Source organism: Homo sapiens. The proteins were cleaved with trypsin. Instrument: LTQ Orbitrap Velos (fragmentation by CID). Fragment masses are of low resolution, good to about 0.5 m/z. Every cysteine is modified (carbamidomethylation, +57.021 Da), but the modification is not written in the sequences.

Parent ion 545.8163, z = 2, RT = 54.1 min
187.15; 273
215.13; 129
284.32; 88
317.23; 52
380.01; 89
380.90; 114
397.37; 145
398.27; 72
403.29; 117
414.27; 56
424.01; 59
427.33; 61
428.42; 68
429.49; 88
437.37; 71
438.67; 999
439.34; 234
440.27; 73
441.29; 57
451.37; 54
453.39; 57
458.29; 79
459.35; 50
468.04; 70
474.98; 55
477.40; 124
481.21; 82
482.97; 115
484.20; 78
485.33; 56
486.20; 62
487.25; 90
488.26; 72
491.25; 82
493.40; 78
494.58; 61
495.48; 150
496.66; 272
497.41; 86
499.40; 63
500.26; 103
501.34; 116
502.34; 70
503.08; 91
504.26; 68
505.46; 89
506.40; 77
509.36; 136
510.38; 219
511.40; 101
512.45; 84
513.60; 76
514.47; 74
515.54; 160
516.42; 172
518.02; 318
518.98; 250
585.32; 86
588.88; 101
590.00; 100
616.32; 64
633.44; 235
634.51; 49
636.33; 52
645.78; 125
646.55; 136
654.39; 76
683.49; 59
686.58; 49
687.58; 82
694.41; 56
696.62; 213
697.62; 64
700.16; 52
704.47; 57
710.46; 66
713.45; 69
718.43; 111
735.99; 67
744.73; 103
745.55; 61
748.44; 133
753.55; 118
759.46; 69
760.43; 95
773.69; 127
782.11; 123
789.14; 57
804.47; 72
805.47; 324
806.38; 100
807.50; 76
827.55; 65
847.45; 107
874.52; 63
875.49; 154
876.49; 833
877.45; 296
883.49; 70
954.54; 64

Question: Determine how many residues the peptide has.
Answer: Number of residues: 10.

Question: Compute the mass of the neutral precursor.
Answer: The value is 1089.618 Da, the product of (m/z − 1.00728) and 2.

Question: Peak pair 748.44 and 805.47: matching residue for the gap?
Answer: The gap equals 57.03 and corresponds to glycine (G), which has a residue mass of 57.02.

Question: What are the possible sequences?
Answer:
1) TLAGDVHIVR[+10.0083], 99%

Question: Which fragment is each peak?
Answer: y8 2+ 438.67; y8 876.49; y7 805.47; y8 isotope 877.45; a2 187.15; y5 633.44; y4-H2O 516.42; y9 2+ 495.48; y3 397.37; y6 748.44; b2 215.13; y7 2+ 403.29; y7 isotope 806.38; y2 284.32; b5 458.29; b7 694.41; y5 2+ 317.23; y5 isotope 634.51

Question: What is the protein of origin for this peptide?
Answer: Vacuolar protein sorting-associated protein 29 (VPS29, Q9UBQ0), residues 51 to 60.

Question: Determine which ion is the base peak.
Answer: m/z 438.67 represents y8 2+, namely the last 8 residues (AGDVHIVR), charge 2+.